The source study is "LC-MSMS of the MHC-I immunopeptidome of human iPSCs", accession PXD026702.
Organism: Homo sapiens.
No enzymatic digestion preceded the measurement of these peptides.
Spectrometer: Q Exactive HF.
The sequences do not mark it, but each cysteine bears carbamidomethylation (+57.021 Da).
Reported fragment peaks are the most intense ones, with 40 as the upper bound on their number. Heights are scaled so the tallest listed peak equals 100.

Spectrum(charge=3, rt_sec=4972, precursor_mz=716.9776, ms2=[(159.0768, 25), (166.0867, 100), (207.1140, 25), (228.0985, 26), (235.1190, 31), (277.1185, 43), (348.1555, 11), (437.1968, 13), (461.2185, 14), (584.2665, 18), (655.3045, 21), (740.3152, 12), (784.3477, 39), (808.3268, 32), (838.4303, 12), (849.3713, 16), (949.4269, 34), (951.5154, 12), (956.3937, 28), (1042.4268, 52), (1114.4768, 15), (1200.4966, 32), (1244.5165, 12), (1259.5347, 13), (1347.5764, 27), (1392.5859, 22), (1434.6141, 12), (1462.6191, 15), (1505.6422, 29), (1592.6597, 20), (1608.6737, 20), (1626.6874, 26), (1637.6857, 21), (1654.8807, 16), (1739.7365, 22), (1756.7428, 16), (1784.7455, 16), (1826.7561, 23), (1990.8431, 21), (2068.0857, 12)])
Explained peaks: b2 at 159.0768; y1 at 166.0867; b3-H2O at 228.0985; y2-H2O at 277.1185; y3-H2O at 348.1555; internal PHAM at 437.1968; internal PHAMF at 584.2665; internal PHAMFA at 655.3045; y8 at 949.4269; b11 at 1200.4966; b13 at 1434.6141; b14 at 1505.6422; y15 at 1756.7428; y17 at 1990.8431
Peptide: GTSFSYTFHGDPHAMFAEF
Posterior probability: 90%
Elemental formula: C100H129N23O29S | Calculated monoisotopic mass: 2147.9047 Da | Bonds covered: 6 of 18 | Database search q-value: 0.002 | Organism: Homo sapiens | Precursor neutral mass: 2147.911 Da | Order not fixed by the main ion series: G1-T2, S3-F4, S5-D11, P12-H13, M15-E18